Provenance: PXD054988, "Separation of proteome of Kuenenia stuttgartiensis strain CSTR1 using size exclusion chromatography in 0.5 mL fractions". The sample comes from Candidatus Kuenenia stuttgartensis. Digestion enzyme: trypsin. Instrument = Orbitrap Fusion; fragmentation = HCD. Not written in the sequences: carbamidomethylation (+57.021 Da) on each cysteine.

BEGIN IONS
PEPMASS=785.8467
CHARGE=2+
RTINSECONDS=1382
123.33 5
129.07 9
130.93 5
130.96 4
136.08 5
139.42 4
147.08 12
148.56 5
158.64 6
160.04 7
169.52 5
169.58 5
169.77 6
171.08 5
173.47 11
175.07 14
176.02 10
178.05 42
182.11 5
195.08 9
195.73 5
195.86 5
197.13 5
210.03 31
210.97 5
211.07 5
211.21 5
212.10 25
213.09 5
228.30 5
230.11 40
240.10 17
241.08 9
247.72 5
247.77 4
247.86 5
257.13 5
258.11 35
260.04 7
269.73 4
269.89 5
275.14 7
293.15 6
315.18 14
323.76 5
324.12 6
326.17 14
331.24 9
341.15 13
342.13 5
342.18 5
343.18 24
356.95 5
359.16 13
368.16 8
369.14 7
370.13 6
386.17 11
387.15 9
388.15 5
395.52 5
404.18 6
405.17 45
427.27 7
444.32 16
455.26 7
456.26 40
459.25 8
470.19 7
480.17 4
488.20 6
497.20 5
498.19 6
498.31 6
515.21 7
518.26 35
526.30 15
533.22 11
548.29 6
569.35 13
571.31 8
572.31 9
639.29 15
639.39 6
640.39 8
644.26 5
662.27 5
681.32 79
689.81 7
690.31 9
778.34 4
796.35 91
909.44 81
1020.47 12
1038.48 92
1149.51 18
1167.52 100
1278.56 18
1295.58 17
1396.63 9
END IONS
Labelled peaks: Imm-Y 136.08, a2 147.08, b2 175.07, internal TQ-H2O 212.10, internal TQ 230.11, b3-H2O 258.11, internal TQE-H2O 341.15, internal TQE 359.16, b4-H2O 386.17, b4-NH3 387.15, y3-NH3 388.15, b4 404.18, y3 405.17, internal TQEE 488.20, b5-H2O 515.21, y4 518.26, b5 533.22, internal DYLR 548.29, y10-H2O^2+ 639.29, b6-H2O 644.26, b6 662.27, y5 681.32, y11-H2O^2+ 689.81, y11-H2O^2+ isotope 690.31, y6-H2O 778.34, y6 796.35, y7 909.44, y8-H2O 1020.47, y8 1038.48, b10-NH3 1149.51, y9 1167.52, y10-NH3 1278.56, y10 1295.58, y11 1396.63
ID: SSTQEELDYLRDD, 99%
Calculated mass: 1569.6795 Da
Error: -0.4 ppm
Bond coverage: 9 of 12
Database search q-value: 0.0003
Cleavage: one end was not made by the enzyme
Stretches of unproven order: R11-D13